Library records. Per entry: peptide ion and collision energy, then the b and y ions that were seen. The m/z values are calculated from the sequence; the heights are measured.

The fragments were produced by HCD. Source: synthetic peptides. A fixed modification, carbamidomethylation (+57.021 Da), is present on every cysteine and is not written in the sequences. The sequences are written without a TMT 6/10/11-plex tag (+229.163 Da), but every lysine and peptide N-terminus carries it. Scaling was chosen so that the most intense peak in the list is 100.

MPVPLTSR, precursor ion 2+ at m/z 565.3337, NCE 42
175.119 [57] (y1)
262.151 [11] (y2)
287.171 [3] (y5^2+)
361.211 [96] (b1)
363.199 [11] (y3)
458.263 [19] (b2)
476.283 [3] (y4)
557.332 [100] (b3)
573.336 [41] (y5)
654.385 [2] (b4)
672.404 [5] (y6)
767.469 [10] (b5)
769.457 [82] (y7)
868.516 [3] (b6)

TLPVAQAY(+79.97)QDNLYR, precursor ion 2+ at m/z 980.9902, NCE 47
175.119 [39] (y1)
331.218 [100] (b1)
338.182 [11] (y2)
444.302 [43] (b2)
451.266 [7] (y3)
541.355 [4] (b3)
565.309 [39] (y4)
640.423 [18] (b4)
680.336 [3] (y5)
711.460 [9] (b5)
808.395 [2] (y6)
839.519 [5] (b6)
910.556 [2] (b7)
1321.557 [1] (y10)

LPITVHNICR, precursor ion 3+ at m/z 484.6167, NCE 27
175.119 [5] (y1)
335.150 [7] (y2)
343.254 [24] (b1)
350.171 [100] (y5^2+)
399.706 [16] (y6^2+)
440.307 [2] (b2)
445.787 [25] (b6^2+)
448.234 [18] (y3)
450.229 [9] (y7^2+)
502.808 [22] (b7^2+)
553.391 [24] (b3)
555.298 [11] (y9^2+)
559.350 [5] (b8^2+)
562.277 [69] (y4)
639.366 [4] (b9^2+)
654.439 [42] (b4)
699.336 [45] (y5)
753.507 [40] (b5)
798.404 [9] (y6)
899.452 [5] (y7)

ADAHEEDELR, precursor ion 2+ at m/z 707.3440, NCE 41
175.119 [100] (y1)
288.203 [87] (y2)
301.207 [12] (b1)
377.190 [22] (b5^2+)
416.234 [83] (b2)
417.246 [58] (y3)
487.271 [49] (b3)
499.225 [60] (b7^2+)
499.731 [14] (y8^2+)
532.273 [17] (y4)
563.746 [13] (b8^2+)
624.330 [35] (b4)
661.315 [15] (y5)
753.373 [17] (b5)
790.358 [10] (y6)
882.415 [16] (b6)
927.417 [14] (y7)
997.442 [22] (b7)
998.454 [56] (y8)
1113.481 [12] (y9)

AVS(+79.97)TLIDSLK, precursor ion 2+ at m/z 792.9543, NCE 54
301.207 [100] (b1)
376.276 [31] (y1)
400.276 [25] (b2)
489.360 [9] (y2)
576.392 [12] (y3)
691.419 [3] (y4)

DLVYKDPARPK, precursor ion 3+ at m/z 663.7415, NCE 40
315.218 [1] (y3^2+)
345.197 [33] (b1)
376.276 [6] (y1)
399.263 [100] (y5^2+)
458.281 [15] (b2)
473.328 [29] (y2)
539.339 [2] (b5^2+)
557.350 [14] (b3)
596.853 [21] (b6^2+)
680.897 [1] (b8^2+)
716.937 [3] (y8^2+)
720.413 [5] (b4)
758.948 [1] (b9^2+)
766.472 [2] (y9^2+)
797.519 [42] (y5)
823.014 [6] (y10^2+)
912.546 [2] (y6)
1077.671 [3] (b5)
1192.698 [28] (b6)
1432.868 [1] (y8)

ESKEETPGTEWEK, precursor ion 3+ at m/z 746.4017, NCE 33
359.213 [17] (b1)
376.276 [56] (y1)
402.255 [4] (b3^2+)
446.245 [4] (b2)
466.776 [35] (b4^2+)
505.318 [41] (y2)
531.298 [100] (b5^2+)
538.285 [29] (y7^2+)
581.821 [95] (b6^2+)
588.809 [4] (y8^2+)
658.859 [23] (b8^2+)
691.398 [63] (y3)
709.382 [17] (b9^2+)
773.904 [64] (b10^2+)
820.440 [19] (y4)
866.943 [12] (b11^2+)
921.488 [13] (y5)
931.465 [23] (b12^2+)
939.996 [21] (y12^2+)
978.509 [21] (y6)
1061.588 [22] (b5)
1075.562 [77] (y7)
1162.636 [26] (b6)
1176.610 [15] (y8)
1305.652 [4] (y9)

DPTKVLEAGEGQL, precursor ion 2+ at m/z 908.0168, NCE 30
260.160 [4] (y2)
317.182 [4] (y3)
345.197 [100] (b1)
446.225 [1] (y4)
503.246 [4] (y5)
543.298 [3] (b3)
556.858 [29] (b6^2+)
574.283 [7] (y6)
621.379 [70] (b7^2+)
656.897 [42] (b8^2+)
685.408 [26] (b9^2+)
703.326 [3] (y7)
735.922 [20] (y12^2+)
749.930 [80] (b10^2+)
778.440 [39] (b11^2+)
816.410 [3] (y8)
842.470 [87] (b12^2+)
900.555 [7] (b4)
915.478 [1] (y9)
999.624 [9] (b5)
1112.708 [8] (b6)
1241.751 [10] (b7)
1272.736 [1] (y10)
1312.788 [6] (b8)
1369.809 [2] (b9)
1470.837 [23] (y12)
1498.852 [3] (b10)
1555.873 [3] (b11)